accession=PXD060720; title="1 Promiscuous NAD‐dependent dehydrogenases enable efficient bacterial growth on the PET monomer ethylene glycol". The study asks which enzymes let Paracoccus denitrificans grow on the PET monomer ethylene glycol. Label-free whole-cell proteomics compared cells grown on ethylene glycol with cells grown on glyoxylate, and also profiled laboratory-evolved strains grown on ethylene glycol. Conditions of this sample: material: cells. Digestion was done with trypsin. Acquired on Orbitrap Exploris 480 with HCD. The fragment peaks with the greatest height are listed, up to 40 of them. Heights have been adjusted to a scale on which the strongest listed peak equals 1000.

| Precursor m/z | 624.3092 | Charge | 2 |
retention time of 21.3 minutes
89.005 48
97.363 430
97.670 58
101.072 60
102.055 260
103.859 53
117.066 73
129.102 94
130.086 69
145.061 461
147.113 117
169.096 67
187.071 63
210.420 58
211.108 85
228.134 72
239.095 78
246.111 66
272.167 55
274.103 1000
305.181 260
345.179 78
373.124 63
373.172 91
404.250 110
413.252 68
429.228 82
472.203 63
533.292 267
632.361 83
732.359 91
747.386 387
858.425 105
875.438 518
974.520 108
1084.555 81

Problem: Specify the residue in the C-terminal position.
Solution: K, that is, lysine.

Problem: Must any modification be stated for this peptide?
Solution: None to report.

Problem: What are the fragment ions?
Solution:
* 147.11 = y1 +K
* 305.18 = y3 +SA
* 404.25 = y4 +V
* 533.29 = y5 +E
* 632.36 = y6 +V
* 747.39 = y7 +D
* 875.44 = y8 +Q
* 974.52 = y9 +V
* 145.06 = b2 +SG
* 274.10 = b3 +E
* 373.17 = b4 +V
* 129.10 = y1-H2O
* 130.09 = y1-NH3
* 858.43 = y8-NH3
* 117.07 = a2
* 246.11 = a3
* 345.18 = a4
* 187.07 = GE internal
* 228.13 = VQ internal
* 472.20 = EVQD internal
* 101.07 = imm. Q
* 102.06 = imm. E

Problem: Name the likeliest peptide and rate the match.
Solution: SGEVQDVEVSAK
How sure: 99%

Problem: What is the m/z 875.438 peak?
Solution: The peak at m/z 875.438 is assigned to y8, which represents the last 8 residues (QDVEVSAK), charge 1+.